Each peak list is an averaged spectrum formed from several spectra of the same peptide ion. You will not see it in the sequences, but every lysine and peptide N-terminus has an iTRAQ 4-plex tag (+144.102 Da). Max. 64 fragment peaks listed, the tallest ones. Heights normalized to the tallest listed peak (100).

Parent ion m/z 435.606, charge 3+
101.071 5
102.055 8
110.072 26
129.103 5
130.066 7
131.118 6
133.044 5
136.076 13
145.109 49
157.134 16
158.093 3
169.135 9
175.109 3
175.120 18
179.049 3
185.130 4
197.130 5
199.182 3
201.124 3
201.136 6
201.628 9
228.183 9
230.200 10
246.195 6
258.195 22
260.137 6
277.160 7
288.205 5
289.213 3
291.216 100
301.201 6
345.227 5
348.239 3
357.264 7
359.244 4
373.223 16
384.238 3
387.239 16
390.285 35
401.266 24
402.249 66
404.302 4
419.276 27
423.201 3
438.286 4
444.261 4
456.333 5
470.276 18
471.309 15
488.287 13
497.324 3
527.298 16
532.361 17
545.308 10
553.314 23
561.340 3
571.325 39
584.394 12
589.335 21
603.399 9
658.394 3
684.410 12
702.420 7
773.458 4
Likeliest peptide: LETTLALQK
Probability correct: 99%
Calculated monoisotopic mass: 1303.7955 Da; Explained intensity: 61%; Bonds covered: 8 of 8
Peak annotations:
101.071 5 imm(Q)
102.055 8 imm(E)
110.072 26 n/a
129.103 5 n/a
130.066 7 n/a
131.118 6 n/a
133.044 5 n/a
136.076 13 n/a
145.109 49 intact tag
157.134 16 int. LA-28
158.093 3 n/a
169.135 9 n/a
175.109 3 n/a
175.120 18 n/a
179.049 3 n/a
185.130 4 int. LA
197.130 5 n/a
199.182 3 n/a
201.124 3 n/a
201.136 6 n/a
201.628 9 y2-17^2+
228.183 9 n/a
230.200 10 a1
246.195 6 n/a
258.195 22 b1
260.137 6 n/a
277.160 7 n/a
288.205 5 n/a
289.213 3 n/a
291.216 100 y1
301.201 6 n/a
345.227 5 n/a
348.239 3 n/a
357.264 7 n/a
359.244 4 a2
373.223 16 n/a
384.238 3 n/a
387.239 16 b2
390.285 35 n/a
401.266 24 y2-18
402.249 66 y2-17
404.302 4 n/a
419.276 27 y2
423.201 3 n/a
438.286 4 n/a
444.261 4 n/a
456.333 5 n/a
470.276 18 b3-18
471.309 15 n/a
488.287 13 b3
497.324 3 n/a
527.298 16 n/a
532.361 17 y3
545.308 10 n/a
553.314 23 n/a
561.340 3 a4
571.325 39 b4-18
584.394 12 n/a
589.335 21 b4
603.399 9 y4
658.394 3 n/a
684.410 12 b5-18
702.420 7 b5
773.458 4 b6

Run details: The sample was taken from Plasmodium falciparum. For these spectra the fragmentation method was HCD.